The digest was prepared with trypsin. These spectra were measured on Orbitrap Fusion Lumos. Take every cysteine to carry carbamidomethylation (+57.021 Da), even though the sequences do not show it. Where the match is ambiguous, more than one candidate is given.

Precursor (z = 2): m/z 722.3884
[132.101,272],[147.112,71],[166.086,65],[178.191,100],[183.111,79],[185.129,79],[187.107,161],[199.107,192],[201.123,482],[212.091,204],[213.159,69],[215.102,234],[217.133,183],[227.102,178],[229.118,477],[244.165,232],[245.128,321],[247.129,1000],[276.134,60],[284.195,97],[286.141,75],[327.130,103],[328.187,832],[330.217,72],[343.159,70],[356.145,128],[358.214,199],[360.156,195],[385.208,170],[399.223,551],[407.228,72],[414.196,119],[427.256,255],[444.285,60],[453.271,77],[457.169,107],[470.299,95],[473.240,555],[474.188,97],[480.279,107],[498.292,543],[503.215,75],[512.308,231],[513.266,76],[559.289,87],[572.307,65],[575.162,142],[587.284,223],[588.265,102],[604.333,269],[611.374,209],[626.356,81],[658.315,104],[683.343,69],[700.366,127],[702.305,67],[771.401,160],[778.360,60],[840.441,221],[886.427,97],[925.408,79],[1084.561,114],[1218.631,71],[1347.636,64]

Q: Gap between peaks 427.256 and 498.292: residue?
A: The distance between the peaks is 71.036, which fits the residue mass of alanine (A), 71.037.

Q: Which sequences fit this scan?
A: VDIVAINDPFIDL
Match confidence: secure

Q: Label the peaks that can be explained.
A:
| m/z | ion |
|---|---|
| 132.101 | y(1)+ |
| 187.107 | a(2)+ |
| 215.102 | b(2)+ |
| 229.118 | y(2)-H2O+ |
| 247.129 | y(2)+ |
| 284.195 | internal IVA |
| 327.130 | internal NDP |
| 328.187 | b(3)+ |
| 343.159 | internal IND |
| 358.214 | internal PFI |
| 360.156 | internal DPF |
| 399.223 | internal DIVA |
| 414.196 | internal AIND |
| 427.256 | b(4)+ |
| 470.299 | a(5)+ |
| 473.240 | internal DPFI |
| 480.279 | b(5)-H2O+ |
| 498.292 | b(5)+ |
| 604.333 | y(5)+ |
| 611.374 | b(6)+ |
| 840.441 | b(8)+ |
| 1084.561 | b(10)+ |

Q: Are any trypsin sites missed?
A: No.

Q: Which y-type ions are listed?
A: y1, y2 and y5.